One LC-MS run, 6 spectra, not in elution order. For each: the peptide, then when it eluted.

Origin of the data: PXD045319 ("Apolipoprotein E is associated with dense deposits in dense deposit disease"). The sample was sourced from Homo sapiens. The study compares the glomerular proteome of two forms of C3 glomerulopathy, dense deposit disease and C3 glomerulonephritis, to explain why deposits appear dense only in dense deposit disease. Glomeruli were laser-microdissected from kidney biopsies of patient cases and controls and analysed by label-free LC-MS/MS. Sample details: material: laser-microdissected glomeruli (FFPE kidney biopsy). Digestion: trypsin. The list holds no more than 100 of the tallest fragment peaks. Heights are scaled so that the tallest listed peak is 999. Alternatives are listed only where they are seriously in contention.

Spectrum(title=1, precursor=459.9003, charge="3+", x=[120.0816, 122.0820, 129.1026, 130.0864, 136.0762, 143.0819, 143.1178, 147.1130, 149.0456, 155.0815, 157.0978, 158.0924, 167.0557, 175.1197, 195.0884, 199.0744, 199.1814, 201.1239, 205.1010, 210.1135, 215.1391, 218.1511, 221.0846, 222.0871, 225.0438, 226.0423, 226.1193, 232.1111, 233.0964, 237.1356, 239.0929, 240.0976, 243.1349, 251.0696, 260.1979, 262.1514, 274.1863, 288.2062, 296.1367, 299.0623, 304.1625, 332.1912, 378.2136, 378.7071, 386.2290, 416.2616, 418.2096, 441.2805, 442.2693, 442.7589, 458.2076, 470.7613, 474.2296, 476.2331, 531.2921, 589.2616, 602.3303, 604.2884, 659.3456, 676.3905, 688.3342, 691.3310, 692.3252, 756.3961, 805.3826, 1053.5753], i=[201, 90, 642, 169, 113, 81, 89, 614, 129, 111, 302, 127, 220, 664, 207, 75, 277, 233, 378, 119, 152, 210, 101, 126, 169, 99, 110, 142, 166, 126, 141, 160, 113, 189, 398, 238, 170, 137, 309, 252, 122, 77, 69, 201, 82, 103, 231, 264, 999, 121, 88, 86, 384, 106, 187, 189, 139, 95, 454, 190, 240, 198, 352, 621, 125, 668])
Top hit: GHTPTQPGALNQ[Deamidated]R
Est. probability: 95%
Fragment assignments:
y1 175.1197
y2 304.1625
y3 418.2096
y4 531.2921
y5 602.3303
y6 659.3456
y7 756.3961
y7^2 378.7071
b2 195.0884
b3 296.1367
y1-17 158.0924
b5-18 476.2331
b6-18 604.2884
internal-PGA 226.1193
Retention time: 12.4 min

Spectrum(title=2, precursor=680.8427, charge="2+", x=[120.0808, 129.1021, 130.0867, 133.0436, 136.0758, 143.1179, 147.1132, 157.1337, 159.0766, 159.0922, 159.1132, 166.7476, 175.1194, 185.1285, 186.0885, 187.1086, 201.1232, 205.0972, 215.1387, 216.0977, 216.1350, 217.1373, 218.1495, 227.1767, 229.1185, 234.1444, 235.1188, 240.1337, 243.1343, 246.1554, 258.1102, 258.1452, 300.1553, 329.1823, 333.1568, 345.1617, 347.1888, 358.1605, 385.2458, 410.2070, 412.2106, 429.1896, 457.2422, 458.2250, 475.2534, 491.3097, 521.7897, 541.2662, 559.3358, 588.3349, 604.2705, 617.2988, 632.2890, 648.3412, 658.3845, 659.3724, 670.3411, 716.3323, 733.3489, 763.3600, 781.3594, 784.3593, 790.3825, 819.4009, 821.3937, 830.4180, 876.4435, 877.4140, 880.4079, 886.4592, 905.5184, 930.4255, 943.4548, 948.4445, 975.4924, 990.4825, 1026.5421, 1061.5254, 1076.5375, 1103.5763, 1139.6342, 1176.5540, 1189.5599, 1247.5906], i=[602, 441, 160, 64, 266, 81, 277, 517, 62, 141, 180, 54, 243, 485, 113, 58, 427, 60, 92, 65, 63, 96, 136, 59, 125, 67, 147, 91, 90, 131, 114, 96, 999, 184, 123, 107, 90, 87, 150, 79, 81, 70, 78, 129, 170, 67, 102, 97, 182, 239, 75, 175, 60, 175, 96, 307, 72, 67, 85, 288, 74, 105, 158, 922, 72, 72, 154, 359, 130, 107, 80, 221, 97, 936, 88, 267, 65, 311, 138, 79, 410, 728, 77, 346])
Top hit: LADLEC[Carbamidomethyl]ALQQ[Deamidated]AK
Est. probability: 95%
Fragment assignments:
y1 147.1132
y2 218.1495
y3 347.1888
y4 475.2534
y5 588.3349
y6 659.3724
y7 819.4009
y7^2 410.2070
y8 948.4445
y9 1061.5254
y10 1176.5540
y11 1247.5906
b2 185.1285
b3 300.1553
y1-18 129.1021
y1-17 130.0867
y2-17 201.1232
y3-18 329.1823
y4-18 457.2422
y4-17 458.2250
y8-18 930.4255
a2 157.1337
internal-LE-28 215.1387
internal-DL 229.1185
internal-LE 243.1343
internal-QQ[Deamidated] 258.1102
internal-C[Carbamidomethyl]AL 345.1617
internal-DLE 358.1605
immonium C(cam) 133.0436
Retention time: 44.5 min

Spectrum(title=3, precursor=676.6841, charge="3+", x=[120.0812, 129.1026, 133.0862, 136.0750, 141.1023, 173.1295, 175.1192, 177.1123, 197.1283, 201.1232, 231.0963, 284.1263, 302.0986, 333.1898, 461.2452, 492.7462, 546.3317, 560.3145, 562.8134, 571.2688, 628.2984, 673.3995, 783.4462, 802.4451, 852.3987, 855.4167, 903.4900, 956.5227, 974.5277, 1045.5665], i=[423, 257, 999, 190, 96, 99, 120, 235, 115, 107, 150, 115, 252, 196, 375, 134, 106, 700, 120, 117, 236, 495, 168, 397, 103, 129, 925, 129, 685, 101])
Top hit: LN[Deamidated]EAAAGLNQAATELVQASR
Est. probability: 85%
Also possible: LNEAAAGLN[Deamidated]QAATELVQASR, probability 5%
Fragment assignments for the first candidate:
y1 175.1192
y3 333.1898
y4 461.2452
y5 560.3145
y6 673.3995
y7 802.4451
y8 903.4900
y9 974.5277
y10 1045.5665
b6 571.2688
b7 628.2984
b9 855.4167
y9-18 956.5227
a2 201.1232
internal-TE 231.0963
Retention time: 60.7 min

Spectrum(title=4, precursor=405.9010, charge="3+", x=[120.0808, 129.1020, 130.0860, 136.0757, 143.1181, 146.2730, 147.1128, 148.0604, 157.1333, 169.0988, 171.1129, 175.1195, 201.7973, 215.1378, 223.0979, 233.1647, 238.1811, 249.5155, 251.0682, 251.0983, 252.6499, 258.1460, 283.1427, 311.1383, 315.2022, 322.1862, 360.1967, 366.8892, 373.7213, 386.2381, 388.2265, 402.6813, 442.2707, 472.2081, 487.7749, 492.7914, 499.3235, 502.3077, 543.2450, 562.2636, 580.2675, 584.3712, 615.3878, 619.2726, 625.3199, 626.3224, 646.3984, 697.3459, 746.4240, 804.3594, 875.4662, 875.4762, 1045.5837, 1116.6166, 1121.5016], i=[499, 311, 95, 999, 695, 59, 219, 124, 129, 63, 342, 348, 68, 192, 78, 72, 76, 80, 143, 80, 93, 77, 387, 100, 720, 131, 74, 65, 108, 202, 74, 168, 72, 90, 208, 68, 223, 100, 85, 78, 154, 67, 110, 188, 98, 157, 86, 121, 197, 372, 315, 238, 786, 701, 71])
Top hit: VAAVEMLK[Methyl]GQR
Est. probability: 90%
Fragment assignments:
y1 175.1195
y3 360.1967
y4 502.3077
y5 615.3878
y6 746.4240
y6^2 373.7213
y7 875.4762
y8^2 487.7749
y9 1045.5837
y10 1116.6166
b2 171.1129
a2 143.1181
Retention time: 26.4 min

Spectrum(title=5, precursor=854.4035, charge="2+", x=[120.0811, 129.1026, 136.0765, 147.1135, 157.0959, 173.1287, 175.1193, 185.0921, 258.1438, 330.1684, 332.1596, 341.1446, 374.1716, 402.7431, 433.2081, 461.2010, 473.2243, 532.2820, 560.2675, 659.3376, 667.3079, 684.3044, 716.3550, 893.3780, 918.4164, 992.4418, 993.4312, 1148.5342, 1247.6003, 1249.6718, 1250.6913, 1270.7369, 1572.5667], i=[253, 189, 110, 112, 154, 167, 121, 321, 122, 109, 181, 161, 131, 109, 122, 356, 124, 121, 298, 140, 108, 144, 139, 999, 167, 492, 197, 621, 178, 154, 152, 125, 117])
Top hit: SPFEVK[Formyl]VGTEC[Carbamidomethyl]GNQK
Est. probability: 90%
Fragment assignments:
y1 147.1135
y8 893.3780
y9 992.4418
y10 1148.5342
y11 1247.6003
b2 185.0921
b3 332.1596
b4 461.2010
b5 560.2675
b6 716.3550
y1-18 129.1026
y2-17 258.1438
a2 157.0959
a4 433.2081
internal-PFE 374.1716
immonium F 120.0811
Retention time: 34.8 min

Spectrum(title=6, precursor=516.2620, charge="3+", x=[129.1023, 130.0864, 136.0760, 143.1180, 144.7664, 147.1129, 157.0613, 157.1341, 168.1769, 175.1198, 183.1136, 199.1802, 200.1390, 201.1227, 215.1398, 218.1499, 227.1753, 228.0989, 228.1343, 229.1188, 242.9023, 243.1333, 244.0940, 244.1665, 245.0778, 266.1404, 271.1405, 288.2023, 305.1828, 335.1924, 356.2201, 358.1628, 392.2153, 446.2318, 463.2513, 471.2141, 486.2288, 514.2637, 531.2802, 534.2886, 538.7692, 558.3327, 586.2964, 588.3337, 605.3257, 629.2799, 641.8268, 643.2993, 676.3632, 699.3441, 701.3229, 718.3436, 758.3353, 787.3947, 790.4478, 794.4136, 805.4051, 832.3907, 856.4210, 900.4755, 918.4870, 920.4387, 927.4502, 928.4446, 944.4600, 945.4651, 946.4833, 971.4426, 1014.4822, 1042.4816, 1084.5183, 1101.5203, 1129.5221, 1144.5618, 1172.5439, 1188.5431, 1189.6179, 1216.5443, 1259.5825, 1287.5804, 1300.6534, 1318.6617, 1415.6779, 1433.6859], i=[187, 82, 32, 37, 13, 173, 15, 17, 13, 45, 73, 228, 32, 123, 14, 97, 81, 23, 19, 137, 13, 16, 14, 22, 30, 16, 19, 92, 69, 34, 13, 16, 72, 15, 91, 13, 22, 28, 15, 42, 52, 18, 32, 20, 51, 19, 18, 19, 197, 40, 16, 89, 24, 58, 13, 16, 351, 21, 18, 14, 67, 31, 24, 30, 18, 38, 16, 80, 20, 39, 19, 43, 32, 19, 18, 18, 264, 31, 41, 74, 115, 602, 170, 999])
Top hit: LDELRDEGK[Formyl]ASSAK
Est. probability: 90%
Fragment assignments:
y1 147.1129
y2 218.1499
y3 305.1828
y4 392.2153
y5 463.2513
y7 676.3632
y8 805.4051
y9 920.4387
y10^2 538.7692
y11 1189.6179
y12 1318.6617
y13 1433.6859
b2 229.1188
b3 358.1628
b8 928.4446
b9 1084.5183
y1-18 129.1023
y1-17 130.0864
y2-18 200.1390
y8-18 787.3947
y12-18 1300.6534
y13-18 1415.6779
a2 201.1227
internal-EL-28 215.1398
internal-K[Formyl]A 228.1343
internal-EL 243.1333
internal-DE 245.0778
internal-DELR 514.2637
Retention time: 16.0 min